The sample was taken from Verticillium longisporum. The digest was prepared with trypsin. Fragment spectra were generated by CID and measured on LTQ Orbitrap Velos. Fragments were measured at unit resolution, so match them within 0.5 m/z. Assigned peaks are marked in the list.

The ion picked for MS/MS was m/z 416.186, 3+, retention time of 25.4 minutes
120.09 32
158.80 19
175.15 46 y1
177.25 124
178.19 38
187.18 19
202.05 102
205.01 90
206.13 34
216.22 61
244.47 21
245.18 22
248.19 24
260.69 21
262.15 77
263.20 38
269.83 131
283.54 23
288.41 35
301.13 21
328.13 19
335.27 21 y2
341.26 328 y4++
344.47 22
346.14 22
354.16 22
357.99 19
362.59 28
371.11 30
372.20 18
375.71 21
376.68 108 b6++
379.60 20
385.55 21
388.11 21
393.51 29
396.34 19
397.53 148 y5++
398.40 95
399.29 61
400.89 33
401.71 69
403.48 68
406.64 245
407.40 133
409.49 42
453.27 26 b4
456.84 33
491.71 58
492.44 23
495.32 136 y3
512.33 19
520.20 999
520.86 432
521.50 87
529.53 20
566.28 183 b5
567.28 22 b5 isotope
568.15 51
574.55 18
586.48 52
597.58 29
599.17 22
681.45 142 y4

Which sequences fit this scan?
{"VHDTIWC(cam)C(cam)R": "98%"}

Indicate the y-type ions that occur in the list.
y1, y2, y3, y4 and y5.

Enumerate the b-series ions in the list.
b4, b5 and b6.

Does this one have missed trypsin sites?
None were missed.

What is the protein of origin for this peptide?
Sulfhydryl oxidase (BN1708_014050, A0A0G4LS68), residues 316 to 324 (other genes whose proteins hold it: 3).